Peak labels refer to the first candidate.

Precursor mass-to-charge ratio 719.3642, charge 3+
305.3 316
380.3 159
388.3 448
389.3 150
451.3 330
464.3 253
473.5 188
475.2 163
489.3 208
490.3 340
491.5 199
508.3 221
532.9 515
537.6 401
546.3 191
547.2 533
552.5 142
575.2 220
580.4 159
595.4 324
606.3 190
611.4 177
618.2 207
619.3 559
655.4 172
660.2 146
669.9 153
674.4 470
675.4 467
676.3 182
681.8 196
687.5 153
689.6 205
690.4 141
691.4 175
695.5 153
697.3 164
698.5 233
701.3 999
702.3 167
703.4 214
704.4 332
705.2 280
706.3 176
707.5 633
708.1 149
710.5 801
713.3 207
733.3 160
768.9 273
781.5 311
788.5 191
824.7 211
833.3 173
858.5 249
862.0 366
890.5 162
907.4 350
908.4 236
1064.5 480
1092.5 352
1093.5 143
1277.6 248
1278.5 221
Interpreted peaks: y1 +K(tmtpro) at 451.3; y2 +G at 508.3; y3 +S at 595.4; y7 at 1064.5; y7++ at 532.9; y8++ +F at 606.3; b4++ at 380.3; b5 +V at 858.5; b6++ +S at 473.5; b7 +F at 1092.5; b7++ at 547.2; b11++ at 781.5; b2-H2O at 489.3; prec-H2O+++ at 713.3; b7 isotope at 1093.5
Peptide: (tmtpro)-SDDHVSFPEDQSGK(tmtpro) (confidence 0.98)
Mods: a TMTpro tag on the N-terminus and a TMTpro tag on K14
Formula: C80[13C]14H144N20[15N]4O33
Monoisotopic mass: 2155.0679 Da
Precursor mass error: +1.3 ppm
Explained intensity: 25%
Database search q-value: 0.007
Species: Homo sapiens

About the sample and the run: Species of origin: Homo sapiens. Conditions of this sample: strain: neuroblastoma cell line expressing inducible ALK-BirA*; material: cells; extract: streptavidin pull-down of biotinylated proteins. Digestion: trypsin. Instrument = Orbitrap Fusion Lumos; fragmentation = CID. Fragment m/z values are accurate only to about 0.5.